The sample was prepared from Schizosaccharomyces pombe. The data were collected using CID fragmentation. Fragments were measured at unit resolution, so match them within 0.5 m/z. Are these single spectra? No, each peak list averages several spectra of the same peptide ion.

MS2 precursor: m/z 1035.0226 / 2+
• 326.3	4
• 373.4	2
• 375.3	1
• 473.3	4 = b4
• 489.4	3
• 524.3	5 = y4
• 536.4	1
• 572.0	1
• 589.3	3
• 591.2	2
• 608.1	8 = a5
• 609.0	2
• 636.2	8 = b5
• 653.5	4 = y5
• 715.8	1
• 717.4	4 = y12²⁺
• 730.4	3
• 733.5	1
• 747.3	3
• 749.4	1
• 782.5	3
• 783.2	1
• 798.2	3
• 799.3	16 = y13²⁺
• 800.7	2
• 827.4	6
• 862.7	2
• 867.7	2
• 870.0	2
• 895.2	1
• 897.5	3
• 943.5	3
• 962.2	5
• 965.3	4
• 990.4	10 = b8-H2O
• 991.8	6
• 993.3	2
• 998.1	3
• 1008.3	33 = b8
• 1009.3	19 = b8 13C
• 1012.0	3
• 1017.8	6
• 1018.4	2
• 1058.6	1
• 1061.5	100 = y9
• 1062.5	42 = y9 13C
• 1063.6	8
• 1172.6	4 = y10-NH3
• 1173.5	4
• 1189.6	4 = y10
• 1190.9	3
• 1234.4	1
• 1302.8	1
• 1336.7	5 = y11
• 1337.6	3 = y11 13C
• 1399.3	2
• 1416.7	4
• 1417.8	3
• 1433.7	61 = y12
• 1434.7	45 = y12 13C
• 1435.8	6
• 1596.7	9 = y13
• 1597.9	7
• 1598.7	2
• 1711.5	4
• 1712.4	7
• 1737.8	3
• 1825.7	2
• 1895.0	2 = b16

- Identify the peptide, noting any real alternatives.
  FPLDYPFQPPTIEFTTR, probability 0.99

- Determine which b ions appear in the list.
  b4, b5, b8 and b16.

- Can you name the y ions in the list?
  y4, y5, y9, y10, y11, y12 and y13.